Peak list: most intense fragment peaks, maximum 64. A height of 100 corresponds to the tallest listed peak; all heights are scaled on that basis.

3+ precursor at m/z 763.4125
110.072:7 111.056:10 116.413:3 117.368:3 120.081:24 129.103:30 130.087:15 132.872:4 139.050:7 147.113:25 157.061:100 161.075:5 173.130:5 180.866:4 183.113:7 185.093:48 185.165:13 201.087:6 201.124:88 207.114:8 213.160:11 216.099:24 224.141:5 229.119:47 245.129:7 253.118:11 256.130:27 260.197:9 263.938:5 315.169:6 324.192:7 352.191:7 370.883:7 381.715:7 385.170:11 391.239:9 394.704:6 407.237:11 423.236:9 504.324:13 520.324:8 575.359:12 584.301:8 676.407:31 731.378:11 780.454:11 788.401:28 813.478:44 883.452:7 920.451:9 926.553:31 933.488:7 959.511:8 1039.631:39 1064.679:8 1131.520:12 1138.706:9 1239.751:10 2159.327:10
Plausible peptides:
1. (+42.01)-DIVSQFGMETVILHTALMLK - fairly confident, 90%
Calculated mass: 2287.1956 Da | Intensity explained: 33% | Bond coverage: 11 of 19 | Neutral mass: 2287.216 Da | Stretches of unproven order: D1-E9
Fragment ions:
- imm. H, 110.072
- imm. F, 120.081
- y1-H2O, 129.103
- y1-NH3, 130.087
- y1, 147.113
- b2-H2O, 253.118
- y2, 260.197
- int(VSQ), 315.169
- b3-H2O, 352.191
- y3, 391.239
- y7^2+, 407.237
- int(LHTA), 423.236
- y4, 504.324
- y9^2+, 520.324
- y5, 575.359
- y6, 676.407
- y8, 926.553
- y9, 1039.631
- y10, 1138.706
- y11, 1239.751

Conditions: Taxonomy: Homo sapiens. The sample was digested using trypsin. Fragmentation = HCD.